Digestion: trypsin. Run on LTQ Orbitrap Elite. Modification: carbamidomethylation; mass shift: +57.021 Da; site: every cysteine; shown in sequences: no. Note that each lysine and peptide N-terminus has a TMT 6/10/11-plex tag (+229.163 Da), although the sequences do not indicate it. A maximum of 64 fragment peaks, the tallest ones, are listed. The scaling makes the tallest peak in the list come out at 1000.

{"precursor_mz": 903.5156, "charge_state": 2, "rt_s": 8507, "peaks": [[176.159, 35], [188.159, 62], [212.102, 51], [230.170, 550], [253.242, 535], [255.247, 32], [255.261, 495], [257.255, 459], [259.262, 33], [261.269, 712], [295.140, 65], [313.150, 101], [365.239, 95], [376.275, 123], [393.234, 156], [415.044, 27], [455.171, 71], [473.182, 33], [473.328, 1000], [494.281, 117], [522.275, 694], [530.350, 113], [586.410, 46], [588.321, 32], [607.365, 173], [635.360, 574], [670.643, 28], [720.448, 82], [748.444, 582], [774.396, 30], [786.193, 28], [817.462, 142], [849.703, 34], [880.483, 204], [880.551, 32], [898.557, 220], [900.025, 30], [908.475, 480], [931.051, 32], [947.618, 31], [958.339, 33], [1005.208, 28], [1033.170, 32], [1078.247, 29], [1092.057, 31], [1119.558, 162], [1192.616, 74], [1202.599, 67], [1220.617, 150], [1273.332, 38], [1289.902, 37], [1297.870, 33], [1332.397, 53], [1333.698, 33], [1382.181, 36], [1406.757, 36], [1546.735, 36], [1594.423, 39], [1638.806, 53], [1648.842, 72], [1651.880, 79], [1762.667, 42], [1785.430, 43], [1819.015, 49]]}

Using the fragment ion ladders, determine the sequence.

The precursor m/z of 903.5156 at charge 2+ translates to a neutral mass of 1805.017 Da.

y fragments, read from the C-terminus, starting with one water and one proton (19.018):
y1 376.275: +357.257 = K(+229.16)
y2 473.328: +97.053 = P
y3 586.410: +113.082 = L/I
y(n) 898.557: +312.147 = unidentified residues
Between the last y ion and the whole peptide (MH+): 907.47 = unidentified residues

We read the b series from the N-terminus, starting from a proton (1.007):
b1 393.234: +392.227 = Y with the terminal +229.16
b2 522.275: +129.041 = E
b3 635.360: +113.085 = L/I
b4 748.444: +113.084 = L/I
b5 908.475: +160.031 = C(+57.02)
b(n) 1220.617: +312.142 = unidentified residues
b(n) 1333.698: +113.081 = L/I
Step from the last b ion to MH+ less water: 454.32 = a mass that would fit K(+229.16) + P

From these steps alone: YELLC{312.142}LPK. L stands for leucine or isoleucine, which have the same mass.

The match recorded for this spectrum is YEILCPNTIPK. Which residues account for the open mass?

Gap 312.142 -> PNT (312.143)
Calculated mass 1805.016 Da; observed 1805.017 Da.

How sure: secure
Annotated peaks: int PN = 212.102 | whole tag = 230.170 | int PNT-H2O = 295.140 | int PNT = 313.150 | a1 = 365.239 | y1 = 376.275 | b1 = 393.234 | int CPNT = 473.182 | y2 = 473.328 | a2 = 494.281 | b2 = 522.275 | y3 = 586.410 | a3 = 607.365 | b3 = 635.360 | a4 = 720.448 | b4 = 748.444 | a5 = 880.483 | y6-H2O = 880.551 | y6 = 898.557 | b5 = 908.475 | a8 = 1192.616 | b8-H2O = 1202.599 | b8 = 1220.617 | b9 = 1333.698